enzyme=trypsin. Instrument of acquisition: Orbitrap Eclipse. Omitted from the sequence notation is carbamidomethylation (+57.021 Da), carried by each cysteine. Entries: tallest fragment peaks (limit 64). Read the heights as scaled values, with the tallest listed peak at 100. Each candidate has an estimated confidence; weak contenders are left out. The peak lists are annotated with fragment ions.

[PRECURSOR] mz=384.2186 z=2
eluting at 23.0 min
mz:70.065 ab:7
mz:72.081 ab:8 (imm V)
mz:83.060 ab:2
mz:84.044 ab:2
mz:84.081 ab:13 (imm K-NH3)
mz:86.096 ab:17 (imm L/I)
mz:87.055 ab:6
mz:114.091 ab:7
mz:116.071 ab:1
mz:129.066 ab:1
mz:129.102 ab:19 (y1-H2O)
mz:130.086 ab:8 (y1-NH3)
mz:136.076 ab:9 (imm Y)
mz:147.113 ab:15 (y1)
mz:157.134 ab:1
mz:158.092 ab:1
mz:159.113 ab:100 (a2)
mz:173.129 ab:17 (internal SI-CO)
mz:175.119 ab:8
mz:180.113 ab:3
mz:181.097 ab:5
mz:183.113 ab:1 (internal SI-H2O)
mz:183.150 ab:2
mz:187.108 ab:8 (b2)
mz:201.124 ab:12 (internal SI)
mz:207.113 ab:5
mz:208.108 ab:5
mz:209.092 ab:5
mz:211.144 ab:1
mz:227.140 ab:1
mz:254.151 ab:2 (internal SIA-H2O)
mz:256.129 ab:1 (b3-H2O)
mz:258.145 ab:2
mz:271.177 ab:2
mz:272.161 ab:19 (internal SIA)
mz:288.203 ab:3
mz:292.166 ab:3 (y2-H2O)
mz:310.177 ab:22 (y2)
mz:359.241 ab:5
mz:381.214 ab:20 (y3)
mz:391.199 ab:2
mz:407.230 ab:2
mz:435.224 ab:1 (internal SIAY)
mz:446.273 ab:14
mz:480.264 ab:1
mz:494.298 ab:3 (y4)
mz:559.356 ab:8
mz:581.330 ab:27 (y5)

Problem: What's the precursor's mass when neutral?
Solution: First m/z − 1.00728, then × 2: 766.423 Da.

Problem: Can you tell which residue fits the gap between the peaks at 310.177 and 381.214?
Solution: A gap of 71.037 fits alanine (A), residue mass 71.037.

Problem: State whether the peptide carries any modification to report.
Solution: No modification to report.

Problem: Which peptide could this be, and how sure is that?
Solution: SVSIAYK, probable